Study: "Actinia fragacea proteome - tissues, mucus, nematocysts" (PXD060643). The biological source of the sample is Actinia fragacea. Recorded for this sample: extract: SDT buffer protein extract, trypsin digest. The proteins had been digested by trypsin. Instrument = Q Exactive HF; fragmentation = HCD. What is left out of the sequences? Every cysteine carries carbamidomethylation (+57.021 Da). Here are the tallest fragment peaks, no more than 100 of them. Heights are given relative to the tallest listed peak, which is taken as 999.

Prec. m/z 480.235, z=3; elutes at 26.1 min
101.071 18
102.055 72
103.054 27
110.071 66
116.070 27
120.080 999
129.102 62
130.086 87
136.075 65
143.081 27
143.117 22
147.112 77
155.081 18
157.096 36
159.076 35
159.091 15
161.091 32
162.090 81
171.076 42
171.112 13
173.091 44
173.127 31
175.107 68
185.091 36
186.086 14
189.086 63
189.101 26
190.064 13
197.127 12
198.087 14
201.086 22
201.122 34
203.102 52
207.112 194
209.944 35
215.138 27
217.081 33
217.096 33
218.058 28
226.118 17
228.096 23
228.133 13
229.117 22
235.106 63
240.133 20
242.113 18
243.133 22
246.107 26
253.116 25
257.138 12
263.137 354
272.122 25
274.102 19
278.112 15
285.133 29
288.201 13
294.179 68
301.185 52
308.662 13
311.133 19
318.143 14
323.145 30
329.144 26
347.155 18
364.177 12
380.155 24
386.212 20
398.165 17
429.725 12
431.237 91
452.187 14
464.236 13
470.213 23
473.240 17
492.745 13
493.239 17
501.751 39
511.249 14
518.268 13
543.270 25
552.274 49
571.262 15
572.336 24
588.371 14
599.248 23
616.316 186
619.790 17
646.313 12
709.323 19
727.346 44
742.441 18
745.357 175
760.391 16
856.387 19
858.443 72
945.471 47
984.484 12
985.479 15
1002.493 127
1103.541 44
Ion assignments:
| m/z | ion |
|---|---|
| 147.112 | y1 |
| 294.179 | y2 |
| 431.237 | y3 |
| 616.316 | y5 |
| 308.662 | y5²⁺ |
| 745.357 | y6 |
| 858.443 | y7 |
| 429.725 | y7²⁺ |
| 945.471 | y8 |
| 473.240 | y8²⁺ |
| 1002.493 | y9 |
| 501.751 | y9²⁺ |
| 1103.541 | y10 |
| 552.274 | y10²⁺ |
| 646.313 | y12²⁺ |
| 235.106 | b2 |
| 129.102 | y1-H2O |
| 130.086 | y1-NH3 |
| 727.346 | y6-H2O |
| 364.177 | y6-H2O²⁺ |
| 464.236 | y8-H2O²⁺ |
| 984.484 | y9-H2O |
| 492.745 | y9-H2O²⁺ |
| 493.239 | y9-NH3²⁺ |
| 543.270 | y10-H2O²⁺ |
| 217.096 | b2-H2O |
| 318.143 | b3-H2O |
| 207.112 | a2 |
| 159.076 | internal TG |
| 161.091 | internal ST-CO |
| 171.076 | internal ST-H2O |
| 173.127 | internal SL-CO |
| 175.107 | internal TT-CO |
| 185.091 | internal TT-H2O |
| 186.086 | internal GQ |
| 189.086 | internal ST |
| 201.122 | internal SL |
| 203.102 | internal TT |
| 215.138 | internal LE-CO |
| 228.096 | internal TGS-H2O |
| 243.133 | internal LE |
| 246.107 | internal TGS |
| 257.138 | internal HF-CO |
| 285.133 | internal HF |
| 323.145 | internal GQH |
| 347.155 | internal STTG |
| 452.187 | internal EGQH |
| 470.213 | internal GQHF |
| 101.071 | imm(Q) |
| 102.055 | imm(E) |
| 110.071 | imm(H) |
| 120.080 | imm(F) |
| 985.479 | y9-H2O 13C |
Candidates:
* FSTTGSLEGQHFK (almost certain)
Modified residues: none | Elemental formula: C64H95N17O21 | Intensity explained: 70% | Backbone bonds with an ion: 11 of 12 | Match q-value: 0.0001 | Precursor neutral mass: 1437.683 Da | Peptide ends: one end was not made by the enzyme